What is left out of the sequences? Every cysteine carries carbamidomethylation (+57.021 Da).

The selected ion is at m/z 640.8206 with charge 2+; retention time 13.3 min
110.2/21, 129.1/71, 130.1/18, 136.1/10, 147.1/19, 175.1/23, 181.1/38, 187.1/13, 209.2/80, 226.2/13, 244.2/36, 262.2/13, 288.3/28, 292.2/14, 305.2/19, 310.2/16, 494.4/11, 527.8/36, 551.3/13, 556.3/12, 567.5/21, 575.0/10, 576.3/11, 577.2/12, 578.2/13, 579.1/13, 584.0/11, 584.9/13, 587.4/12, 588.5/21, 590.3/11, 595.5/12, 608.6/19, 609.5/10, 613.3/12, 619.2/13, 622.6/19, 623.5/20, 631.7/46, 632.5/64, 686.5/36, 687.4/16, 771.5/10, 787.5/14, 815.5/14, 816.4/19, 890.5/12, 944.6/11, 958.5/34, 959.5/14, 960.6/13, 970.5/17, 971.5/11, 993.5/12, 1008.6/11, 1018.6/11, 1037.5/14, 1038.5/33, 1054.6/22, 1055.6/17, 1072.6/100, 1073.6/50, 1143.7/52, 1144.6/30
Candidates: {"HANGNTPTAELR": 0.99}
Modifications: none; Monoisotopic mass: 1279.6269 Da; Precursor mass error: -0.2 ppm; Explained intensity: 44%; Bond coverage: 7 of 11; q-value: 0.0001; Source protein: Succinate dehydrogenase [ubiquinone] flavoprotein subunit, mitochondrial (A0A913WVK5); Position in protein: 501-512; Taxon: Exaiptasia diaphana; Precursor neutral mass: 1279.627 Da
Identified fragments: 175.1: y1, 288.3: y2, 686.5: y6, 787.5: y7, 958.5: y9, 1072.6: y10, 1143.7: y11, 209.2: b2, 494.4: b5, 993.5: b10, 1054.6: y10-H2O, 305.2: b3-H2O, 577.2: b6-H2O, 181.1: a2, 631.7: precursor-H2O++, 687.4: y6 13C, 959.5: y9 13C, 1073.6: y10 13C, 1144.6: y11 13C

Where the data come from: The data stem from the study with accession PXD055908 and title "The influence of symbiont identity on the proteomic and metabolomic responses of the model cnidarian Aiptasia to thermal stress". The sample under study is from Exaiptasia diaphana. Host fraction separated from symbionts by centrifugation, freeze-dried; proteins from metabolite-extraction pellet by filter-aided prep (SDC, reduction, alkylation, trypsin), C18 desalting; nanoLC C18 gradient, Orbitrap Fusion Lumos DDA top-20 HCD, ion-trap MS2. Conditions of this sample: material: host tissue fraction (symbionts removed). The proteins had been digested by trypsin. MS instrument: Orbitrap Fusion Lumos | fragmentation: HCD. Fragment masses are of low resolution, good to about 0.5 m/z.